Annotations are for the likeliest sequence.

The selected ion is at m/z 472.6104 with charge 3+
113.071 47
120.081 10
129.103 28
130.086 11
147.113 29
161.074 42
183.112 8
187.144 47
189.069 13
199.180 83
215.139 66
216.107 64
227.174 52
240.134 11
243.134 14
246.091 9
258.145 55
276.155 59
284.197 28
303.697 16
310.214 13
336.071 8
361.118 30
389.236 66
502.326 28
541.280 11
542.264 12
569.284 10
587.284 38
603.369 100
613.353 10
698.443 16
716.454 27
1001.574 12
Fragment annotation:
147.11: y1
276.16: y2
389.24: y3
502.33: y4
603.37: y5
716.45: y6
1001.57: y9
227.17: b2
284.20: b3
587.28: b6
129.10: y1-H2O
130.09: y1-NH3
258.15: y2-H2O
698.44: y6-H2O
199.18: a2
161.07: GM-CO internal
187.14: LT-CO internal
189.07: GM internal
215.14: LT internal
243.13: IE internal
246.09: GMG internal
361.12: GMGD internal
Best match: ILGMGDLLTLIEK - confident
Mods: none; Precursor mass error: -0.8 ppm; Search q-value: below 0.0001; Protein match: Signal recognition particle protein (ffh, Q54431); Measured neutral mass: 1414.809 Da; Stretches of unproven order: G5-D6

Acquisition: Derived from Streptococcus mutans serotype C. Conditions of this sample: material: cytoplasmic membrane; medium: Terleckyj defined medium; genotype: srtA deletion. The sample was digested using trypsin. Instrument | Q Exactive HF.